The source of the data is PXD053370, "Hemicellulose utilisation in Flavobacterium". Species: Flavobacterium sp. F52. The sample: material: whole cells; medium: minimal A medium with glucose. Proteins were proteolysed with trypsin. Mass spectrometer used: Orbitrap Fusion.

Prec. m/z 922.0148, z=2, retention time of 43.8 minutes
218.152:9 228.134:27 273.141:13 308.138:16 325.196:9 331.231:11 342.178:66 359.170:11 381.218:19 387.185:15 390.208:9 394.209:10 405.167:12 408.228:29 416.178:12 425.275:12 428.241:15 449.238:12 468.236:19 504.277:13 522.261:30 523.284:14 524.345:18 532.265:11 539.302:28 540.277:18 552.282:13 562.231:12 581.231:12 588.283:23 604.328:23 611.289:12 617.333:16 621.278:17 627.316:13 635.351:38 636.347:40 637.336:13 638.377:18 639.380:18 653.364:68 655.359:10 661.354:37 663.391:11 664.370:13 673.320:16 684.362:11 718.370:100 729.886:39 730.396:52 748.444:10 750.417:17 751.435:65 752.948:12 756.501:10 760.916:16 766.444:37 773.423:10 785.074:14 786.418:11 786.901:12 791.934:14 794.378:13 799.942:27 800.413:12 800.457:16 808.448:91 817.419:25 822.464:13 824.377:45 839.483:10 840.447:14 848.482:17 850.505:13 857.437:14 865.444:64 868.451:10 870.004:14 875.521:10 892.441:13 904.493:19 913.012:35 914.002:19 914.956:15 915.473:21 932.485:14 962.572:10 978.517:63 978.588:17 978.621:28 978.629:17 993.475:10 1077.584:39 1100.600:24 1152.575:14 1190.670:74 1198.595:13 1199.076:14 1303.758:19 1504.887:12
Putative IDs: {"NINPTIIVIFGGTGDLAK": "99%"}
Modified residues: none | Elemental formula: C84H139N21O25 | Calculated monoisotopic mass: 1842.0251 Da | Intensity explained: 50% | Cleavages seen: 12 of 17 | Precursor neutral mass: 1842.015 Da
Explained peaks: 218.152 is y2, 228.134 is b2, 331.231 is y3, 342.178 is b3, 387.185 is int(TGDL), 425.275 is int(PTII), 522.261 is b5-H2O, 524.345 is int(PTIIV), 539.302 is y11^2, 540.277 is b5, 604.328 is y6, 635.351 is b6-H2O, 636.347 is b6-NH3, 653.364 is b6, 661.354 is y7, 718.370 is y8, 748.444 is b7-H2O, 751.435 is y15^2, 766.444 is b7, 799.942 is y16-NH3^2, 808.448 is y16^2, 848.482 is b8-NH3, 865.444 is y9, 913.012 is parent-H2O^2, 978.517 is y10, 978.588 is b9, 1077.584 is y11, 1190.670 is y12, 1303.758 is y13